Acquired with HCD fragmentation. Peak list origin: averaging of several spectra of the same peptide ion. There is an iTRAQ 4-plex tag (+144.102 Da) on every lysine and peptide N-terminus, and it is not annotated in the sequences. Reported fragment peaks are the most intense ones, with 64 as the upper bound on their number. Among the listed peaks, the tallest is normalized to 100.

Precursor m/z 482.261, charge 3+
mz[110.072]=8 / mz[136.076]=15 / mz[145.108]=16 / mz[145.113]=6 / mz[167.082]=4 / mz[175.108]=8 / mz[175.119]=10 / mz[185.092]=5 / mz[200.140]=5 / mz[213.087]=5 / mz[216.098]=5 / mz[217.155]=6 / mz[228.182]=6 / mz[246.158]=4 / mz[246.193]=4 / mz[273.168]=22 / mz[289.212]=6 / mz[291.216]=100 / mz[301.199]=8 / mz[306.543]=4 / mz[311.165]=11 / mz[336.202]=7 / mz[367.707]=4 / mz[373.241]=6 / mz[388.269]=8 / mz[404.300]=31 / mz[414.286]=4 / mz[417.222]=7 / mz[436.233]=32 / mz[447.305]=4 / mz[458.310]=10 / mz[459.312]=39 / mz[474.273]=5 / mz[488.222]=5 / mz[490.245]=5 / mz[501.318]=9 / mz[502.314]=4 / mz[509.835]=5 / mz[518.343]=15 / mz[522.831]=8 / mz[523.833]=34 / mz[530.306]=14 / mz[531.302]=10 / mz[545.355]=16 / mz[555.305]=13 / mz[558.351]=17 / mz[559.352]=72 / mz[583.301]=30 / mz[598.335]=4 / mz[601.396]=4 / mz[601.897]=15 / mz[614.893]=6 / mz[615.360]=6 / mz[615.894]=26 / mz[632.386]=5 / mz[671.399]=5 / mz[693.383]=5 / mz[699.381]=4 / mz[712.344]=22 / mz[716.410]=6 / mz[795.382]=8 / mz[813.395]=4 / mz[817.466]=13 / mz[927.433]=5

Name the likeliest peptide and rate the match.
  QYFETNNIK (almost certain, 99%)

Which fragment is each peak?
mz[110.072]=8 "unknown" / mz[136.076]=15 "immonium Y" / mz[145.108]=16 "cleaved tag" / mz[145.113]=6 "unknown" / mz[167.082]=4 "unknown" / mz[175.108]=8 "unknown" / mz[175.119]=10 "unknown" / mz[185.092]=5 "unknown" / mz[200.140]=5 "unknown" / mz[213.087]=5 "unknown" / mz[216.098]=5 "unknown" / mz[217.155]=6 "unknown" / mz[228.182]=6 "unknown" / mz[246.158]=4 "unknown" / mz[246.193]=4 "unknown" / mz[273.168]=22 "b1+" / mz[289.212]=6 "unknown" / mz[291.216]=100 "y1+" / mz[301.199]=8 "unknown" / mz[306.543]=4 "unknown" / mz[311.165]=11 "unknown" / mz[336.202]=7 "unknown" / mz[367.707]=4 "unknown" / mz[373.241]=6 "unknown" / mz[388.269]=8 "unknown" / mz[404.300]=31 "y2+" / mz[414.286]=4 "unknown" / mz[417.222]=7 "unknown" / mz[436.233]=32 "b2+" / mz[447.305]=4 "unknown" / mz[458.310]=10 "unknown" / mz[459.312]=39 "unknown" / mz[474.273]=5 "unknown" / mz[488.222]=5 "unknown" / mz[490.245]=5 "unknown" / mz[501.318]=9 "y3-NH3+" / mz[502.314]=4 "y3-NH3+ iso1" / mz[509.835]=5 "unknown" / mz[518.343]=15 "y3+" / mz[522.831]=8 "unknown" / mz[523.833]=34 "unknown" / mz[530.306]=14 "unknown" / mz[531.302]=10 "unknown" / mz[545.355]=16 "unknown" / mz[555.305]=13 "a3+" / mz[558.351]=17 "unknown" / mz[559.352]=72 "unknown" / mz[583.301]=30 "b3+" / mz[598.335]=4 "unknown" / mz[601.396]=4 "unknown" / mz[601.897]=15 "unknown" / mz[614.893]=6 "unknown" / mz[615.360]=6 "y4-NH3+" / mz[615.894]=26 "unknown" / mz[632.386]=5 "y4+" / mz[671.399]=5 "unknown" / mz[693.383]=5 "unknown" / mz[699.381]=4 "unknown" / mz[712.344]=22 "b4+" / mz[716.410]=6 "y5-NH3+" / mz[795.382]=8 "b5-H2O+" / mz[813.395]=4 "b5+" / mz[817.466]=13 "unknown" / mz[927.433]=5 "b6+"

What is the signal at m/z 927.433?
m/z 927.433 is assigned as b6+, that is, the first 6 residues (QYFETN), charge 1+.

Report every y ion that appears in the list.
y1, y2, y3 and y4.